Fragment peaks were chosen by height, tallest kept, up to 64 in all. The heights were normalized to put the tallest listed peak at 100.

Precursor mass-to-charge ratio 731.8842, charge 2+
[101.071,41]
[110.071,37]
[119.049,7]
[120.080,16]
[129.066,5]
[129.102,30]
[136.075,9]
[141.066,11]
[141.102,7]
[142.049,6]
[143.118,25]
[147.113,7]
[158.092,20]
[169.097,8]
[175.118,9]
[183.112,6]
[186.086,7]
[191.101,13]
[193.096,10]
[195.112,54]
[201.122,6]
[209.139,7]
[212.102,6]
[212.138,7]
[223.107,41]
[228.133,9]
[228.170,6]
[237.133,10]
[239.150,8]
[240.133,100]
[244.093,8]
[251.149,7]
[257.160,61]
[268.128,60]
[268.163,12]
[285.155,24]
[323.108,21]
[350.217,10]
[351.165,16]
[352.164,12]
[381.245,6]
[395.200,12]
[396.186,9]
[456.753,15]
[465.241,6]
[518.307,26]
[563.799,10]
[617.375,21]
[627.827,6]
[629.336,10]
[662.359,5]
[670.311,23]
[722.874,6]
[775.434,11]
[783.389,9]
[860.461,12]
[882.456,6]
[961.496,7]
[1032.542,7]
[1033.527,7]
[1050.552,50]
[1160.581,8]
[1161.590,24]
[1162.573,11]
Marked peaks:
* 191.10 = y2
* 670.31 = y6
* 783.39 = y7
* 882.46 = y8
* 1050.55 = y10
* 186.09 = b1
* 285.16 = b2
* 1032.54 = y10-H2O
* 1033.53 = y10-NH3
* 1161.59 = y11-NH3
* 268.13 = b2-NH3
* 395.20 = b3-H2O
* 396.19 = b3-NH3
* 662.36 = b6-H2O
* 775.43 = b7-H2O
* 456.75 = b8-H2O++
* 563.80 = b10-H2O++
* 627.83 = b11-H2O++
* 158.09 = a1
* 257.16 = a2
* 722.87 = precursor-H2O++
* 141.10 = PA-CO internal
* 169.10 = PA internal
* 209.14 = HV-CO internal
* 228.13 = VQ internal
* 237.13 = HV internal
* 244.09 = DQ internal
* 251.15 = LH internal
* 268.16 = PAV internal
* 350.22 = VLH internal
* 352.16 = HVD internal
* 381.25 = PAVL internal
* 465.24 = LHVD internal
* 518.31 = PAVLH internal
* 617.38 = PAVLHV internal
* 101.07 = Q immonium
* 110.07 = H immonium
* 1162.57 = y11-NH3 isotope
Assignment: [Carbamidomethyl]-QVQPAVLHVDQTA 85%
Mods: carbamidomethylation on the N-terminus
Molecular formula: C63H103N19O21
Share of listed intensity explained: 58%
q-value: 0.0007
Observed mass: 1461.754 Da

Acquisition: Runs compare knockout and wild-type samples across two acquisition batches. The later batch pairs liver and lung samples from individual knockout and wild-type animals; the earlier batch splits samples into H and L groups. Sample conditions: material: lung. Proteolytic enzyme: trypsin. The data were collected using HCD fragmentation.